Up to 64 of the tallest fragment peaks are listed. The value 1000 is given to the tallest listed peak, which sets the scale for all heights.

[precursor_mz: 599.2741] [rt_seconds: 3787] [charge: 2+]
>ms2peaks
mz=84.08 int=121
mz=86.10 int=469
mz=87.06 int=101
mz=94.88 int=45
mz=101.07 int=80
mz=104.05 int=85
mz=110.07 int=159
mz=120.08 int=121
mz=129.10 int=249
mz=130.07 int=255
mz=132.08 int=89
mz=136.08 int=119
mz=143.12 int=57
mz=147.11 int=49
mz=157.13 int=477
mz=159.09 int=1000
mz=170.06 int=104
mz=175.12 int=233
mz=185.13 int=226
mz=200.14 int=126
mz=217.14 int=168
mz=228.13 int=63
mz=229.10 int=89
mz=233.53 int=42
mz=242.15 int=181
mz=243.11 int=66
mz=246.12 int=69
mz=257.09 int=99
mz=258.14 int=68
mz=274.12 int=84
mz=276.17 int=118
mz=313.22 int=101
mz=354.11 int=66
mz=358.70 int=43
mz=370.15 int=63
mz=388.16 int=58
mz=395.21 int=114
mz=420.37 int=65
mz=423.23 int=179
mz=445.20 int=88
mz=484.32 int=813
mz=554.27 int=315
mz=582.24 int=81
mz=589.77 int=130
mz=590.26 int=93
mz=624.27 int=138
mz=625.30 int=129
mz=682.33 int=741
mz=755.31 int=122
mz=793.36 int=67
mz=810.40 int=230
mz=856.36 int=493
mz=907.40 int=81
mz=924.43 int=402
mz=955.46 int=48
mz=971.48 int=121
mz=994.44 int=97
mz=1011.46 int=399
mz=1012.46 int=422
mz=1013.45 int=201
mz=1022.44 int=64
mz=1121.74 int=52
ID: WSNQGAMFTR, 90%
PTMs: none; Calculated mass: 1196.5397 Da; From protein: succinate dehydrogenase (sdhA, A0ABM5M012); Location: 497-506; Protein's organism: Bacillus atrophaeus; Neutral mass: 1196.534 Da; Order not fixed by the main ion series: none
Peak labels: {"y1": 175.12, "y2": 276.17, "y3": 423.23, "y4": 554.27, "y5": 625.30, "y6": 682.33, "y7": 810.40, "y8": 924.43, "y9": 1011.46, "b2": 274.12, "b3": 388.16, "y7-NH3": 793.36, "y8-NH3": 907.40, "y9-NH3": 994.44, "b3-H2O": 370.15, "a2": 246.12, "imm N": 87.06, "imm Q": 101.07, "imm M": 104.05, "imm F": 120.08, "imm W": 159.09, "y9 isotope": 1012.46}

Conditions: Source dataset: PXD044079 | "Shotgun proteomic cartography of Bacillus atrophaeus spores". In terms of species, the sample is from Bacillus atrophaeus ATCC 9372. The sample: strain: ATCC 9372; material: spores; extract: SDS-PAGE single band, trypsin digest. Digestion of the proteins employed trypsin. Source instrument: Q Exactive HF.